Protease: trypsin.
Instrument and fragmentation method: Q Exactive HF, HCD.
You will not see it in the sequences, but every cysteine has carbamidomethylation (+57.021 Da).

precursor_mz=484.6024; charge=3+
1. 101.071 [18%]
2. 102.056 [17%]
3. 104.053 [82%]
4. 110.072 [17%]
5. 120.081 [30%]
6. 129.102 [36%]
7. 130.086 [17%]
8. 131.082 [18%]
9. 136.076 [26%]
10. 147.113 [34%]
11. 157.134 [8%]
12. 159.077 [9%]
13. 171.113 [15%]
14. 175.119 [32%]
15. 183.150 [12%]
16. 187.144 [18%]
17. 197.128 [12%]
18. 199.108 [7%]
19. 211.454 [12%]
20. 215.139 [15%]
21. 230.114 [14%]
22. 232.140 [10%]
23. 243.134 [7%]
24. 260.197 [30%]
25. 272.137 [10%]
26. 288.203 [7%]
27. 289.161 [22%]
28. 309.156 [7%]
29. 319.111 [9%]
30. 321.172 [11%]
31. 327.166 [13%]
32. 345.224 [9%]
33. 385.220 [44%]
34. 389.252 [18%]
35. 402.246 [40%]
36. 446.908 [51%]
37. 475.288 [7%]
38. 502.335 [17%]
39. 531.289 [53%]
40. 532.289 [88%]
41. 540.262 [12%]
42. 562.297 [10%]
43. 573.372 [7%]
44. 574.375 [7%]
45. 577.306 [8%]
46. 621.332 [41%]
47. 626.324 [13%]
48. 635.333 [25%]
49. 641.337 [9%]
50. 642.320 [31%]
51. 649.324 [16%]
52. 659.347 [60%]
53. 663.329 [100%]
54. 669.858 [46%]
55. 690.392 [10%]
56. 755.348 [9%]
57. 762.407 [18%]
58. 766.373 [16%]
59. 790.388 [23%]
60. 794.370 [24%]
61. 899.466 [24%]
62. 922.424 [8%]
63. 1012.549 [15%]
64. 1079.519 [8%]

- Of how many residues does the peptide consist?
  12 residues long.

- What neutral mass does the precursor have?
  1450.785 Da = 3 × (m/z − 1.00728).

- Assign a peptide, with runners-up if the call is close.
  LPTQLHLMEELK
Posterior probability: 99%
Close rivals: none in contention

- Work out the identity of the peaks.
  532.289 = b9++ | 104.053 = imm M | 446.908 = y11+++ | 669.858 = y11++ | 621.332 = y10++ | 402.246 = b7++ | 129.102 = y1-H2O | 147.113 = y1 | 260.197 = y2 | 899.466 = y7 | 101.071 = imm Q | 762.407 = y6 | 130.086 = y1-NH3 | 110.072 = imm H | 102.056 = imm E | 649.324 = y5 | 1012.549 = y8 | 327.166 = internal PTQ | 183.150 = a2 | 562.297 = y9-NH3++ | 690.392 = b6 | 577.306 = internal PTQLH | 309.156 = internal PTQ-H2O